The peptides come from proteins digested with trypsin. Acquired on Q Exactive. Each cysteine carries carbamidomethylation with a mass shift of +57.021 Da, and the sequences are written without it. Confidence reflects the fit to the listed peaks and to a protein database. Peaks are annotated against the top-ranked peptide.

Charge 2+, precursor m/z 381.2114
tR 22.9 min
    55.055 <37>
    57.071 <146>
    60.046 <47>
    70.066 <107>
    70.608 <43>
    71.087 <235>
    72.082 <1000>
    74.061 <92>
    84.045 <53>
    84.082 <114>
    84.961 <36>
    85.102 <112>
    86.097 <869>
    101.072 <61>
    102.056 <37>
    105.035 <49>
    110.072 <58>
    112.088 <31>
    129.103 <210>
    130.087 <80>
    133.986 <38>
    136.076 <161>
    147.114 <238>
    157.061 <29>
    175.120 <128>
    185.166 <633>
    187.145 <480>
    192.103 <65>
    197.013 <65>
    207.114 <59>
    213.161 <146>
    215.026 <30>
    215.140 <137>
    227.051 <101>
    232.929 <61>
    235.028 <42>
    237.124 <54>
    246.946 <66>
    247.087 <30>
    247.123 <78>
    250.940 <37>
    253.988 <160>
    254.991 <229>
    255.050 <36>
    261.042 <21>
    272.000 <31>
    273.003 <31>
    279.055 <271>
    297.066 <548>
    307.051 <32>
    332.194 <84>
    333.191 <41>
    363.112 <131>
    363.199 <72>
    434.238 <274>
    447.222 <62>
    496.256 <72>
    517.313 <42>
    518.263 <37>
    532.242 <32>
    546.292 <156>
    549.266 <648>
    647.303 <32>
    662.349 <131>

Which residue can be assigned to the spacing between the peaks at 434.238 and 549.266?
The observed gap, 115.028, agrees with the residue mass of aspartate (D), 115.027.

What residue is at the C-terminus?
R, that is, arginine.

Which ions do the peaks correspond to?
mz,ion
60.046,imm(S)
72.082,imm(V)
74.061,imm(T)
86.097,imm(L/I)
112.088,imm(R-NH3)
175.120,y1
185.166,a2
213.161,b2
363.199,y3
434.238,y4
532.242,y5-NH3
549.266,y5
662.349,y6

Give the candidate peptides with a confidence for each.
VLDASTR (95%)

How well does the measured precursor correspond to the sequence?
Error +0.4 ppm vs. calculated m/z 381.2112.